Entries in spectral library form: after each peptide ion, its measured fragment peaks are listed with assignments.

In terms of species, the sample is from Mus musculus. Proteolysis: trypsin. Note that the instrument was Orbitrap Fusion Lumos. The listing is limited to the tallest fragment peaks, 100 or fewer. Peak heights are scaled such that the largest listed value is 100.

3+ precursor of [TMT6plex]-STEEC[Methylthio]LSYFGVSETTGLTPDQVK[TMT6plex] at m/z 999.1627
120.081: 21% <imm. F>
122.009: 2%
136.075: 37% <imm. Y>
171.112: 2% <GL internal>
178.327: 3%
183.113: 2%
185.092: 7% <PD-CO internal>
189.086: 2% <SE-CO internal>
195.076: 3%
205.097: 4% <FG internal>
213.087: 7% <PD internal>
215.139: 3% <LT internal>
217.081: 6% <SE internal>
223.107: 4%
226.118: 2%
230.170: 20% <whole tag>
242.113: 5%
262.184: 2%
272.160: 5% <TGL internal>
278.113: 2%
282.109: 2%
283.144: 3% <YF-CO internal>
296.124: 2%
300.119: 5% <SET-H2O internal>
311.138: 3% <YF internal>
317.201: 3% <b1>
318.129: 5% <SET internal>
332.109: 3%
341.145: 10% <PDQ internal>
355.161: 2%
355.197: 2%
368.160: 6% <YFG internal>
373.186: 2%
373.208: 4% <TTGL internal>
376.275: 49% <y1>
383.156: 4%
408.244: 8% <y5^2>
413.170: 2%
418.249: 4% <b2>
440.178: 2%
458.188: 3%
458.767: 3% <y6^2>
469.711: 5%
475.344: 19% <y2>
504.222: 13%
513.227: 7%
547.292: 10% <b3>
585.391: 2% <y3-H2O>
585.754: 13%
586.376: 8% <y3-NH3>
603.402: 36% <y3>
648.340: 4% <a4>
668.294: 4%
668.794: 4%
676.335: 29% <b4>
696.804: 2%
697.305: 4%
701.402: 2% <y4-NH3>
718.429: 11% <y4>
745.355: 3%
797.336: 4% <a5>
797.471: 3% <y5-H2O>
807.320: 4% <b5-H2O>
815.482: 100% <y5>
825.331: 30% <b5>
849.672: 2%
849.920: 2%
872.503: 7%
910.420: 8% <a6>
916.529: 37% <y6>
938.415: 29% <b6>
997.453: 5% <a7>
1007.436: 44% <b7-H2O>
1025.447: 51% <b7>
1029.612: 8% <y7>
1068.622: 2% <y8-H2O>
1086.635: 17% <y8>
1122.288: 2%
1142.506: 2%
1160.514: 5% <a8>
1161.520: 6% <a8 M+1>
1170.501: 15% <b8-H2O>
1171.503: 16% <b8-H2O M+1>
1187.680: 7% <y9>
1188.509: 18% <b8>
1189.513: 19% <b8 M+1>
1270.717: 2% <y10-H2O>
1288.730: 4% <y10>
1289.731: 4% <y10 M+1>
1307.581: 2% <a9>
1308.588: 3% <a9 M+1>
1335.579: 10% <b9>
1336.582: 12% <b9 M+1>
1392.598: 13% <b10>
1393.602: 17% <b10 M+1>
1464.676: 3%
1491.666: 5% <b11>
1492.670: 8% <b11 M+1>
1504.803: 2% <y12>
1505.806: 3% <y12 M+1>
Conf.: 99%

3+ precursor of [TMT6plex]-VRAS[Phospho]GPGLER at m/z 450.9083
102.055: 2% <imm. E>
112.087: 3% <imm. R-NH3>
115.087: 3%
116.071: 2%
155.081: 1% <GP internal>
158.092: 3% <y1-NH3>
175.119: 20% <y1>
178.325: 2%
227.102: 1%
230.170: 4% <whole tag>
235.170: 1%
243.173: 16% <b2^2>
248.676: 1%
264.695: 8%
269.124: 2%
278.692: 3% <b3^2>
281.125: 1%
283.679: 2%
286.164: 11% <y5^2>
287.135: 2% <y2-NH3>
287.697: 2%
292.192: 2%
298.192: 1%
301.244: 2% <a1>
304.162: 3% <y2>
304.689: 4%
308.211: 2%
313.203: 21% <b4-H3PO4^2>
319.203: 7%
322.208: 1%
327.716: 5%
329.239: 4% <b1>
333.200: 3%
341.713: 6% <b5-H3PO4^2>
343.797: 1%
346.265: 3%
348.194: 2%
350.719: 1%
362.191: 1% <b4^2>
368.842: 7%
386.853: 3%
398.238: 2%
404.753: 1%
406.570: 1%
408.246: 1%
412.245: 6%
417.246: 3% <y3>
417.914: 2%
418.249: 100% <prec-H3PO4^3>
424.252: 46%
427.756: 3%
432.858: 1%
443.318: 2%
461.295: 12%
467.739: 3% <b7^2>
468.313: 6% <b2-NH3>
470.300: 5%
474.267: 17% <y4>
475.293: 8% <b8-H3PO4^2>
484.298: 4%
510.284: 2%
511.355: 1%
519.967: 1%
525.816: 5%
534.822: 2%
539.296: 1%
539.350: 3% <b3-NH3>
539.814: 8% <b9-H3PO4^2>
547.807: 5%
548.307: 9%
548.817: 10%
554.293: 2% <y5-NH3>
556.812: 1%
557.312: 1%
557.823: 1%
558.317: 2%
571.320: 17% <y5>
608.371: 3%
611.315: 1% <y6-NH3>
628.341: 11% <y6>
637.398: 2%
665.393: 11%
679.354: 1%
683.403: 1%
697.362: 7% <y7-H3PO4>
725.357: 1%
768.400: 3% <y8-H3PO4>
819.466: 2%
836.493: 2% <b7-H3PO4>
907.473: 1%
Conf.: 99%

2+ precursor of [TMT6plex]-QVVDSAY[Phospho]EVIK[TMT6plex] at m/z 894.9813
173.149: 6%
175.156: 4%
176.160: 4%
178.327: 6%
186.153: 2%
188.160: 3%
216.042: 3% <imm. Y(ph)>
230.170: 59% <whole tag>
247.197: 5%
248.180: 3%
313.244: 3%
330.234: 17% <a1>
343.255: 3%
358.229: 59% <b1>
359.248: 2% <y1-NH3>
373.080: 2% <Y[Phospho]E internal>
376.276: 62% <y1>
429.303: 11% <a2>
444.117: 2% <AY[Phospho]E internal>
457.298: 36% <b2>
472.296: 2%
473.328: 3%
489.360: 27% <y2>
528.371: 3% <a3>
556.366: 22% <b3>
573.393: 2%
588.429: 14% <y3>
599.408: 2%
646.178: 2%
671.393: 45% <b4>
699.461: 2% <y4-H2O>
717.471: 7% <y4>
745.245: 3%
758.426: 10% <b5>
802.469: 3%
812.453: 4%
814.458: 3%
822.958: 5%
823.462: 6%
829.462: 9% <b6>
837.488: 3%
846.494: 38%
855.500: 100%
872.442: 3%
877.475: 2%
886.478: 37%
926.413: 3%
930.412: 3%
930.664: 3%
935.426: 2%
952.576: 2%
960.496: 4% <y5>
993.529: 3%
1031.539: 2% <y6>
1032.542: 4%
1038.604: 3%
1039.607: 5%
1049.468: 2%
1072.493: 3% <b7>
1073.494: 5%
1100.559: 3% <y7-H2O>
1101.563: 4%
1118.571: 14% <y7>
1119.573: 23%
1121.573: 2%
1122.572: 6%
1154.635: 3%
1174.543: 3%
1199.556: 2%
1201.535: 5% <b8>
1202.537: 12%
1216.589: 3%
1221.641: 4%
1233.600: 5% <y8>
1234.601: 7%
1240.213: 2%
1253.703: 3%
1263.693: 3%
1273.608: 2%
1283.592: 2%
1300.607: 3% <b9>
1301.608: 11%
1315.663: 3%
1332.668: 3% <y9>
1333.672: 9%
1334.724: 3%
1352.766: 2%
1413.687: 2% <b10>
1414.691: 8%
1432.736: 8%
1534.849: 2%
1536.865: 2%
1537.862: 3%
1552.870: 3%
1554.874: 2%
1555.873: 3%
1631.835: 4%
1632.830: 5%
1634.848: 4%
1635.843: 6%
Conf.: 99%

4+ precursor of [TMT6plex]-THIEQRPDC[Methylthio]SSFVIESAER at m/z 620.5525
102.055: 4% <imm. E>
110.071: 6% <imm. H>
120.081: 60% <imm. F>
158.092: 3% <y1-NH3>
159.076: 2% <SA internal>
173.149: 3%
175.119: 23% <y1>
176.160: 2%
178.325: 10%
185.165: 7% <VI-CO internal>
199.071: 2%
201.087: 2% <AE internal>
207.113: 2%
213.159: 2% <VI internal>
215.139: 7% <IE-CO internal>
219.149: 3%
220.645: 2%
224.103: 2%
230.170: 16% <whole tag>
243.134: 8% <IE internal>
248.181: 2%
252.098: 2%
269.124: 6%
270.108: 3%
287.135: 6% <y2-NH3>
303.223: 3% <a1>
304.161: 5% <y2>
331.218: 7% <b1>
340.162: 2%
355.706: 2% <b4^2>
358.172: 3% <y3-NH3>
375.199: 10% <y3>
376.276: 8%
399.231: 2%
399.733: 2%
402.885: 3% <b8^3>
440.282: 3% <a2>
444.219: 2% <y4-H2O>
445.204: 5% <y4-NH3>
462.230: 64% <y4>
468.277: 16% <b2>
475.558: 2%
475.893: 3%
481.562: 2% <b10^3>
497.785: 6% <b6^2>
498.565: 3%
498.900: 4%
501.240: 2%
504.569: 6%
504.903: 10%
510.573: 4% <b11^3>
522.263: 2%
554.825: 3%
557.806: 2%
564.842: 2%
573.262: 18% <y5-H2O>
581.361: 5% <b3>
585.299: 9%
588.304: 6%
591.273: 100% <y5>
595.313: 2% <b8-NH3^2>
603.825: 25% <b8^2>
668.337: 3%
678.323: 3% <b9^2>
686.346: 3% <y6-H2O>
688.391: 3%
704.357: 93% <y6>
707.842: 8%
710.403: 11% <b4>
712.834: 8% <b10-H2O^2>
721.839: 13% <b10^2>
736.856: 2%
741.346: 3%
742.852: 4%
746.282: 2%
747.346: 3%
747.845: 3%
748.341: 3%
750.349: 7%
751.357: 37%
756.350: 59% <b11-H2O^2>
765.355: 67% <b11^2>
803.425: 22% <y7>
810.388: 3%
815.886: 10%
823.884: 4%
824.387: 4%
824.891: 74%
829.884: 20% <b12-H2O^2>
838.392: 4%
838.889: 82% <b12^2>
859.363: 2%
874.426: 14%
880.976: 2%
888.423: 34% <b13^2>
939.380: 2%
944.966: 3% <b14^2>
950.423: 3%
950.492: 3% <y8>
977.537: 3% <b6-NH3>
Conf.: 99%